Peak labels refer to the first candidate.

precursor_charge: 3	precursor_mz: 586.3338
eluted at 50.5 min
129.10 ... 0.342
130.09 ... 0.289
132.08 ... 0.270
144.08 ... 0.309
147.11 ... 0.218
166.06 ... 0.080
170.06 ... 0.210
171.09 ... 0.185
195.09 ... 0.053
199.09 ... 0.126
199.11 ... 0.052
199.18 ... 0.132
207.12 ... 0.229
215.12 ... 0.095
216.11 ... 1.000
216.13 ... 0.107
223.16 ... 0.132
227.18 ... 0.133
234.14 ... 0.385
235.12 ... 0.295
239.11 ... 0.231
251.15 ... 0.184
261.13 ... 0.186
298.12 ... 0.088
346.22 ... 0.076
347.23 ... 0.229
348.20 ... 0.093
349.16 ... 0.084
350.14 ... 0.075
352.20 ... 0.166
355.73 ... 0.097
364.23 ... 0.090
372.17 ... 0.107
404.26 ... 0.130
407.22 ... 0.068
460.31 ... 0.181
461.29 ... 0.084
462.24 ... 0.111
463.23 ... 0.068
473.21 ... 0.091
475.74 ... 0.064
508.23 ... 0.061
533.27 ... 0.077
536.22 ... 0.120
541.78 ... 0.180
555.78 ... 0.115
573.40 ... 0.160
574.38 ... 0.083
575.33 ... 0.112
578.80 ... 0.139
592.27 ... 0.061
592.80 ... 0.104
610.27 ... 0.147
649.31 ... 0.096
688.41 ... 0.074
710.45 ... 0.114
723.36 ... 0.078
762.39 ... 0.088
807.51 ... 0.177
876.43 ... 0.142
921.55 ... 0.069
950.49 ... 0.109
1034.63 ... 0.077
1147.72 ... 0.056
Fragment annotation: 147.11 (y1+ +K) | 234.14 (y2+ +S) | 347.23 (y3+ +L) | 460.31 (y4+ +I) | 573.40 (y5+ +I) | 710.45 (y6+ +H) | 355.73 (y6++) | 807.51 (y7+ +P) | 404.26 (y7++) | 921.55 (y8+ +N) | 1034.63 (y9+ +I) | 1147.72 (y10+ +L) | 372.17 (b2+ +[Carbamidomethyl]-WQ) | 473.21 (b3+ +T) | 610.27 (b4+ +H) | 723.36 (b5+ +L) | 950.49 (b7+ +IN) | 475.74 (b7++) | 592.80 (b9++ +PH) | 129.10 (y1-H2O+) | 130.09 (y1-NH3+) | 216.13 (y2-H2O+) | 216.11 (a1+) | 199.18 (LI-CO internal) | 207.12 (PH-CO internal) | 223.16 (HL-CO internal) | 227.18 (LI internal) | 235.12 (PH internal) | 239.11 (TH internal) | 251.15 (HL internal) | 348.20 (PHI internal) | 349.16 (NPH internal) | 352.20 (THL internal) | 364.23 (HLI internal) | 461.29 (PHII internal)
Candidate peptides: {"[Carbamidomethyl]-WQTHLINPHIILSK": "70%"}
Precursor neutral mass: 1755.980 Da

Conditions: Organism(s): Escherichia coli. The digest was prepared with trypsin. Measured on Q Exactive (HCD).